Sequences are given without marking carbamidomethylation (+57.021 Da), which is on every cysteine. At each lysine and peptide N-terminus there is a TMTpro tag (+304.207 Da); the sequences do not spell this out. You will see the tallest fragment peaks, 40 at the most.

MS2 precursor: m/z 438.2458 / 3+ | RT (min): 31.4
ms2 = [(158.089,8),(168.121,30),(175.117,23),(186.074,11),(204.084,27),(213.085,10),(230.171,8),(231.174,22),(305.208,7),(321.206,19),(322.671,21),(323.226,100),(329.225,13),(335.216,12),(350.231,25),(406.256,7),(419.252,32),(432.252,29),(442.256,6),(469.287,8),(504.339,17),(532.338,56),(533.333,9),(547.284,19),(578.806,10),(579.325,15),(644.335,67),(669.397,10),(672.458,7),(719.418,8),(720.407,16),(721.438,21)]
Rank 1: NLHPDVTGR - firm
Modifications: only the fixed ones
Molecular formula: C50[13C]7H94N16[15N]2O17
Monoisotopic mass: 1311.7220 Da
Precursor error: -4.9 ppm
Matched intensity: 43%
Peak labels: 644.335: y6, 532.338: b2, 419.252: b1, 432.252: y4, 175.117: y1, 322.671: y6++, 547.284: y5, 504.339: a2, 669.397: b3, 213.085: int PD, 158.089: y1-NH3

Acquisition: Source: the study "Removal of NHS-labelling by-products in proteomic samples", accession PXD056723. Species in the dataset: Homo sapiens and Bos taurus. Sample conditions: strain: Expi293; material: cell line tryptic peptides; treatment: Tris quench. The protease used was trypsin. Precursors were fragmented using HCD; instrument: Orbitrap Ascend.